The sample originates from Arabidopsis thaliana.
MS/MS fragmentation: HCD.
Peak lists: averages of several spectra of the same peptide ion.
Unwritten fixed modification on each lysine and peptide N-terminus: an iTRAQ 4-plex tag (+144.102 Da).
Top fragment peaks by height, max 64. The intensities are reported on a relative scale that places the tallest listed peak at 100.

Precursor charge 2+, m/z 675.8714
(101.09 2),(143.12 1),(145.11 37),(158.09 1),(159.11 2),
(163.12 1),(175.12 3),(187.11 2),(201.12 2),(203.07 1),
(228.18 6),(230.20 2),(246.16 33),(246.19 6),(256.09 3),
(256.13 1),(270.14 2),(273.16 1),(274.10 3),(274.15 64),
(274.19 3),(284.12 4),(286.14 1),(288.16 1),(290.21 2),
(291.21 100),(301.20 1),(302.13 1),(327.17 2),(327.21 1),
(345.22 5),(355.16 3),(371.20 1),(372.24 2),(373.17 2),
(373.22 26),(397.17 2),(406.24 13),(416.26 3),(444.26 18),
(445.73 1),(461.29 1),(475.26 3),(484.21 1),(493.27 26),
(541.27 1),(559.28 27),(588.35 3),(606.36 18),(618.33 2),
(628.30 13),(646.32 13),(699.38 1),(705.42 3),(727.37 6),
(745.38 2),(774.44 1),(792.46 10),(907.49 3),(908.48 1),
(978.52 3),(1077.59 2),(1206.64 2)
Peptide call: EVADSVLSDK, probability 99%
Formula: C52[13C]6H99N13[15N]2O21
Explained intensity: 91%
Bonds covered: 9 of 9
Source protein: PsbP domain-containing protein 5, chloroplastic (PPD5, P82715)
Residues: 178-187
Protein's organism: Arabidopsis thaliana
Peaks accounted for:
- 291.21: y1
- 406.24: y2
- 493.27: y3
- 606.36: y4
- 705.42: y5
- 792.46: y6
- 907.49: y7
- 978.52: y8
- 1077.59: y9
- 274.15: b1
- 373.22: b2
- 444.26: b3
- 559.28: b4
- 646.32: b5
- 745.38: b6
- 274.19: y1-NH3
- 475.26: y3-H2O
- 588.35: y4-H2O
- 774.44: y6-H2O
- 445.73: y7-NH3^2+
- 541.27: b4-H2O
- 628.30: b5-H2O
- 727.37: b6-H2O
- 246.16: a1
- 345.22: a2
- 416.26: a3
- 618.33: a5
- 159.11: internal SV-CO
- 187.11: internal SV
- 201.12: internal LS
- 203.07: internal DS
- 256.09: internal ADS-H2O
- 274.10: internal ADS
- 284.12: internal DSV-H2O
- 286.14: internal VAD
- 302.13: internal DSV
- 373.17: internal VADS
- 145.11: whole tag
- 908.48: y7 M+1